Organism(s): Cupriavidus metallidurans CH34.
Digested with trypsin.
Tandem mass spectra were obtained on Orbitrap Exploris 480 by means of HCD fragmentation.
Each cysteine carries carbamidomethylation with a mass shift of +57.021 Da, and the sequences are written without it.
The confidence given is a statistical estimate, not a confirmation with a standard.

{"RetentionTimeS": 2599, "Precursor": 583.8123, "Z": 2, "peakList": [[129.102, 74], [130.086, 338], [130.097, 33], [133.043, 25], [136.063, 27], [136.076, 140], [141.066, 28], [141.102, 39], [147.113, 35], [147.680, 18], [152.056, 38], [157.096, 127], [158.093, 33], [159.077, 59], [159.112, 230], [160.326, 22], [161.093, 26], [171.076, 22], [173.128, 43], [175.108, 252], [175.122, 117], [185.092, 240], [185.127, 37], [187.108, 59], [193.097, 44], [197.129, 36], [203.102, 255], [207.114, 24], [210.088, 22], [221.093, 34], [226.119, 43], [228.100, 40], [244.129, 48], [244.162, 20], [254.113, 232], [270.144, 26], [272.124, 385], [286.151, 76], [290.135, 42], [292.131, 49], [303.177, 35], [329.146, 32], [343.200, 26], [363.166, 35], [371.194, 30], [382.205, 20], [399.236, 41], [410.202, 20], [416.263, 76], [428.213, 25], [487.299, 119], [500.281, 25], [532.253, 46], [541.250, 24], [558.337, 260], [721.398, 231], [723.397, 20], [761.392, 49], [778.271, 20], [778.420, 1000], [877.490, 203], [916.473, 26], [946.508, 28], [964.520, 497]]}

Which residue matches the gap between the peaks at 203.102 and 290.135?
A difference of 87.033 is observed; it matches serine (S), residue mass 87.032.

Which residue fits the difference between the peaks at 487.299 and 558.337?
gap=71.038; residue=alanine (A); residue mass=71.037

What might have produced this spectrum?
TTSVGYAALQR
Probability: 99%
Could also be: nothing close

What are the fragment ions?
175.12: y1, 303.18: y2, 416.26: y3, 487.30: y4, 558.34: y5, 721.40: y6, 778.42: y7, 877.49: y8, 964.52: y9, 203.10: b2, 290.14: b3, 158.09: y1-NH3, 286.15: y2-NH3, 399.24: y3-NH3, 761.39: y7-NH3, 946.51: y9-H2O, 185.09: b2-H2O, 272.12: b3-H2O, 371.19: b4-H2O, 428.21: b5-H2O, 175.11: a2, 129.10: int. VG-CO, 157.10: int. VG, 159.11: int. SV-CO, 185.13: int. AL, 187.11: int. SV, 193.10: int. GY-CO, 221.09: int. GY, 226.12: int. SVG-H2O, 244.13: int. SVG, 292.13: int. GYA, 363.17: int. GYAA, 136.08: Y immonium

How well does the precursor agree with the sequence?
The theoretical m/z is 583.8118, which gives an error of +0.8 ppm.